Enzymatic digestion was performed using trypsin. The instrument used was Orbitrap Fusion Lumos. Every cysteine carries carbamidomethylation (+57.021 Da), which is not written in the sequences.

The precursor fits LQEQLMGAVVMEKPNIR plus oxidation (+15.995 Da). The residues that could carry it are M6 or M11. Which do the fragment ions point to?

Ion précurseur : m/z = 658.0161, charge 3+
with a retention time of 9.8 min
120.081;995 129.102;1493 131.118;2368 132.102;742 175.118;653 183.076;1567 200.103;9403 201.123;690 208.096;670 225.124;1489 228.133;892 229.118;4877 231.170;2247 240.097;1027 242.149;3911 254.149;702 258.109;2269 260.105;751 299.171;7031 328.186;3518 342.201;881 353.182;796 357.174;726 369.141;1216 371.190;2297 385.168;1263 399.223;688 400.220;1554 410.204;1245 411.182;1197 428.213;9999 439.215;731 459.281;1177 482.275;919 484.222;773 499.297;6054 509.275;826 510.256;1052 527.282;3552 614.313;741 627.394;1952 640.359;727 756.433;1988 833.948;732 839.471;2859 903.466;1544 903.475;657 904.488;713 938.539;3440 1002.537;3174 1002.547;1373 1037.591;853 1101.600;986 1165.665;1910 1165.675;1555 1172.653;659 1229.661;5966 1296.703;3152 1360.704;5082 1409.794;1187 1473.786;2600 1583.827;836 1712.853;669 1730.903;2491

With the modification at M11, the peptide reads LQEQLMGAVVM[Oxidation]EKPNIR. The ions y8 at 1002.537, y9 at 1101.600 and y11 at 1229.661 fit M11 and not M6.

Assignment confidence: confident, 99%
Peaks accounted for:
175.118 → y1
225.124 → b2-NH3
228.133 → internal-GAV
242.149 → b2
260.105 → internal-MGA
353.182 → b3-H2O
371.190 → b3
482.275 → y4-NH3
499.297 → y4
627.394 → y5
756.433 → y6
839.471 → y7-CH4SO
903.475 → y7
938.539 → y8-CH4SO
1002.537 → y8
1101.600 → y9
1165.665 → y11-CH4SO
1229.661 → y11
1296.703 → y12-CH4SO
1360.704 → y12
1409.794 → y13-CH4SO
1473.786 → y13
1583.827 → y14-H2O